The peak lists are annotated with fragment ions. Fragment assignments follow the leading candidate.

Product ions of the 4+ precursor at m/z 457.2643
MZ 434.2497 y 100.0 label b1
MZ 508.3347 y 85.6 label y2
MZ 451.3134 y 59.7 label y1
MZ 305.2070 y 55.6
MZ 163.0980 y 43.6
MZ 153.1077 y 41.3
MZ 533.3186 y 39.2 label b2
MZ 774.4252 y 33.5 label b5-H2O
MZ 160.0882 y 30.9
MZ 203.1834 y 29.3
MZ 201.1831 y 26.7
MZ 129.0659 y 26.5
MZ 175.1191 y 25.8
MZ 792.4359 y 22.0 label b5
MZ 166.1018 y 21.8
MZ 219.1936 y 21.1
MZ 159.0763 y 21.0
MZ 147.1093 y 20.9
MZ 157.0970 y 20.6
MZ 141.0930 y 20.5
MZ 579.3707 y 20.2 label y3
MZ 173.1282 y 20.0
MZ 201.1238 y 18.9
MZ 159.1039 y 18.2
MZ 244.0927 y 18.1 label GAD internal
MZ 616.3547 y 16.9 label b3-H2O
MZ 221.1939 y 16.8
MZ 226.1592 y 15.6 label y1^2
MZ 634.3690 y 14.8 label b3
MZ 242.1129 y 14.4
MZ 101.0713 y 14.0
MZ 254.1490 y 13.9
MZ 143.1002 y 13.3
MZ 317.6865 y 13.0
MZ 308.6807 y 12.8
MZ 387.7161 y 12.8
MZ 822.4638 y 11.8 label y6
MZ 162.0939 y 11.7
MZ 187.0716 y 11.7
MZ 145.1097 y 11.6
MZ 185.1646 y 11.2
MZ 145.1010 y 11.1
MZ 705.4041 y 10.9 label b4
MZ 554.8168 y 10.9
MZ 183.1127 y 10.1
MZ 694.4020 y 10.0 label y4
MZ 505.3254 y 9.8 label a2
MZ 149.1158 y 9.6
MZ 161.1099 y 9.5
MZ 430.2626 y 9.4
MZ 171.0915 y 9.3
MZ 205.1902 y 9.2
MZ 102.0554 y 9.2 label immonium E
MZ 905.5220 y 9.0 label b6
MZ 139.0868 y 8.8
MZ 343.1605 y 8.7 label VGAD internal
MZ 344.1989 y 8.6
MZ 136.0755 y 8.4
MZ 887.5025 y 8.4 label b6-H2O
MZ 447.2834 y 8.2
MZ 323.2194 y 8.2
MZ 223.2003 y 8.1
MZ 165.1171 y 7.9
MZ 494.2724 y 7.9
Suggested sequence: (+304.21)-EVTASLVGADAGK(+304.21)
Conf.: 99%
Modifications: an iTRAQ 8-plex tag on the N-terminus and an iTRAQ 8-plex tag on K13; Elemental formula: C65[13C]14H136N20[15N]2O26; Share of listed intensity explained: 40%; Cleavages seen: 11 of 12; Protein: Allophycocyanin beta subunit (apcB, B0JRU8); Protein positions: 135-147; Order not fixed by the main ion series: G8-A9

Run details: In terms of species, the sample is from Microcystis aeruginosa. Sample conditions: strain: FACHB-905; material: cells; medium: BG-11 with varied phosphorus; time: 7 days; mixed conditions: phosphorus 5.4 mg/L (2 replicates), 0.054 mg/L (3 replicates), 0 mg/L (3 replicates); fraction: SCX fraction 10. The digesting enzyme was trypsin. Recorded with HCD fragmentation (instrument: Q Exactive HF).